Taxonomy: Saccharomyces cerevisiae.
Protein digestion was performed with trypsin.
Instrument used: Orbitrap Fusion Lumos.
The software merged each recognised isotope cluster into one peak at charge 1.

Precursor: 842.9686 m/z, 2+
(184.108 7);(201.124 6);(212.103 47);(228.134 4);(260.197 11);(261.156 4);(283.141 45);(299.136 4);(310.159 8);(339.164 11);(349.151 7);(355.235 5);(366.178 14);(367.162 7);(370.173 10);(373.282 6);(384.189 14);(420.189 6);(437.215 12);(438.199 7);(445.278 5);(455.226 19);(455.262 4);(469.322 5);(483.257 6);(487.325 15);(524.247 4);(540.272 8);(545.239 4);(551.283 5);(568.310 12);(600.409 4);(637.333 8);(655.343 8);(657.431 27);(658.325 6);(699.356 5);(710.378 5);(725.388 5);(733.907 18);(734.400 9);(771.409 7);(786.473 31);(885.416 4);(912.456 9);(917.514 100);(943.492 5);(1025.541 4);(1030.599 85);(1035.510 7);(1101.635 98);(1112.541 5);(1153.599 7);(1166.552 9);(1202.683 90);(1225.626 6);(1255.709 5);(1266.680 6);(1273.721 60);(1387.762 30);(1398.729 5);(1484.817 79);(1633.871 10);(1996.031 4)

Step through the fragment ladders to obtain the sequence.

In neutral form, the 2+ precursor at m/z 842.9686 has a mass of 1683.923 Da.

y ions: C-terminus first, starting mass water plus a proton (19.018):
y2 260.197: +241.179 = tentatively K + L/I, order unknown
y3 373.282: +113.085 = L/I
y4 487.325: +114.043 = N
y5 600.409: +113.084 = L/I
y6 657.431: +57.022 = G
y7 786.473: +129.042 = E
y8 917.514: +131.041 = M
y9 1030.599: +113.085 = L/I
y10 1101.635: +71.036 = A
y11 1202.683: +101.048 = T
y12 1273.721: +71.038 = A
y13 1387.762: +114.041 = N
y14 1484.817: +97.055 = P
Whole peptide (MH+) minus the last y ion: 200.11 = tentatively L/I + S, or T + V, order unknown

Series: b; read from: N-terminus; start: a proton (1.007):
b2 201.124: +200.117 = tentatively L/I + S, or T + V, order unknown
b? 483.257: +282.133 = an unread stretch
b? 655.343: +172.086 = tentatively A + T, order unknown

These singly charged ions give only part of the sequence: <200.117>PNATALMEGLNL<241.179>. I and L are not distinguished.

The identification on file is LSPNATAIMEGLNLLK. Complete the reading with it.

- LS: calculated 200.116, observed 200.117
- LK: calculated 241.179, observed 241.179
The whole peptide comes to 1683.923 Da, against 1683.923 measured.

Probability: 99%
Peak assignments: 260.197 = y(2)+ +LK; 373.282 = y(3)+ +L; 487.325 = y(4)+ +N; 600.409 = y(5)+ +L; 657.431 = y(6)+ +G; 786.473 = y(7)+ +E; 917.514 = y(8)+ +M; 1030.599 = y(9)+ +I; 1101.635 = y(10)+ +A; 1202.683 = y(11)+ +T; 1273.721 = y(12)+ +A; 1387.762 = y(13)+ +N; 1484.817 = y(14)+ +P; 201.124 = b(2)+ +LS; 483.257 = b(5)+ +PNA; 655.343 = b(7)+ +TA; 1255.709 = y(12)-H2O+; 733.907 = y(14)-H2O++; 734.400 = y(14)-NH3++; 637.333 = b(7)-H2O+; 455.262 = a(5)+; 184.108 = internal-PN-CO; 212.103 = internal-PN; 228.134 = internal-LN; 283.141 = internal-PNA; 299.136 = internal-SPN; 370.173 = internal-SPNA; 384.189 = internal-PNAT; 455.226 = internal-PNATA; 568.310 = internal-PNATAI